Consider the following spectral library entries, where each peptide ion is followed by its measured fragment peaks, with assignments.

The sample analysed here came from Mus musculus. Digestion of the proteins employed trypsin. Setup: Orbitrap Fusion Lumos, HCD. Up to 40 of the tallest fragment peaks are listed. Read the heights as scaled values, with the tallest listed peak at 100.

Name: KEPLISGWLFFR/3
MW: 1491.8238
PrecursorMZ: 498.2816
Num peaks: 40
129.102 6
130.065 7
132.081 4
159.092 50 W immonium
159.105 5
175.119 13 y1+
183.150 6 internal PL-CO
187.087 8
207.113 4
211.144 13 internal PL
216.113 6 internal GW-CO
240.134 8 b2-H2O+
244.108 9 internal GW
258.145 12 b2+
272.176 4
305.162 7 y2-NH3+
322.189 20 y2+
324.228 9 internal PLI
331.141 9 internal SGW
371.230 10 internal LISG
376.200 6 y5-NH3++
411.261 4 internal PLIS
452.233 5 y3-NH3+
468.283 48 b4+
469.180 5
469.259 100 y3+
581.364 19 b5+
582.234 4
582.344 91 y4+
654.365 5 internal PLISGW
668.398 5 b6+
707.410 4 b7-H2O+
708.401 4 b7-NH3+
725.419 25 b7+
768.421 16 y5+
825.441 24 y6+
894.469 5 b8-NH3+
895.498 4
911.494 18 b8+
912.480 38 y7+
Match confidence: confident

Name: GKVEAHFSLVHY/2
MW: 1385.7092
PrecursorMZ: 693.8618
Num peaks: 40
129.102 42
186.123 40 b2+
237.133 10 internal VH
267.182 22 b3-H2O+
285.192 20 b3+
301.129 20 y2-H2O+
319.139 100 y2+
414.235 12 b4+
418.209 10 y3+
485.266 17 b5+
531.285 11 y4+
584.317 20
589.326 17
594.331 9 a6+
601.302 22 y10++
603.326 29 b11++
603.825 31 b11++ isotope
612.331 14
618.327 16 y5+
622.328 26 b6+
655.354 11
685.342 14 parent-NH3++
765.393 21 y6+
769.402 15 b7+
784.399 21
837.405 10
838.422 12 b8-H2O+
856.433 12 b8+
883.466 14
902.451 30 y7+
941.520 9 a9+
951.506 13 b9-H2O+
969.519 27 b9+
973.495 23 y8+
1040.578 13
1050.572 10 b10-H2O+
1051.557 9 b10-NH3+
1068.582 94 b10+
1102.530 25 y9+
1201.591 13 y10+
Match confidence: confident